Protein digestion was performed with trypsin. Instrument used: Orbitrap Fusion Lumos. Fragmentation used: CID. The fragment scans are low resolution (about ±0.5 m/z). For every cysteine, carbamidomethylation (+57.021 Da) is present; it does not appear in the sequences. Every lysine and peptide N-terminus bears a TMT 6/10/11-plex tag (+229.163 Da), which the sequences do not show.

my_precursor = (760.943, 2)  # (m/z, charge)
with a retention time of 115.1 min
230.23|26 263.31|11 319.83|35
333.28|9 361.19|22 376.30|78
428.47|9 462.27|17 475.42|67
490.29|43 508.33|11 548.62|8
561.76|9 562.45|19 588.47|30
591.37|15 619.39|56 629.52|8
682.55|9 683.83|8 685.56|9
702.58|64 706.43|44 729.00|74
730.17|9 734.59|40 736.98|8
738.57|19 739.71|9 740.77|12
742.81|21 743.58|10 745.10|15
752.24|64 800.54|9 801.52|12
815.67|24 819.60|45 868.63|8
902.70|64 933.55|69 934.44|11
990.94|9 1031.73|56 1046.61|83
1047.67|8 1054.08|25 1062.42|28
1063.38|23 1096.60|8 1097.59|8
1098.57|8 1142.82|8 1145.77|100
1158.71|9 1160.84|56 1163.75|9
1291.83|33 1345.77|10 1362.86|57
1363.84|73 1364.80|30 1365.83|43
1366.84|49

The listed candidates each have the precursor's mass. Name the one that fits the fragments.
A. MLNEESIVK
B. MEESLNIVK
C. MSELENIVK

Final answer: B, MEESLNIVK.

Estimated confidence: firm
Fragment annotation: a(1) (333.28) | b(1) (361.19) | y(1) (376.30) | a(2) (462.27) | y(2) (475.42) | b(2) (490.29) | y(3) (588.47) | a(3) (591.37) | b(3) (619.39) | y(4)-NH3 (685.56) | y(4) (702.58) | b(4) (706.43) | precursor-H2O++ (752.24) | b(5)-H2O (801.52) | y(5) (815.67) | b(5) (819.60) | y(6) (902.70) | b(6) (933.55) | b(6) isotope (934.44) | y(7) (1031.73) | b(7) (1046.61) | b(7) isotope (1047.67) | y(8)-H2O (1142.82) | b(8) (1145.77) | y(8) (1160.84)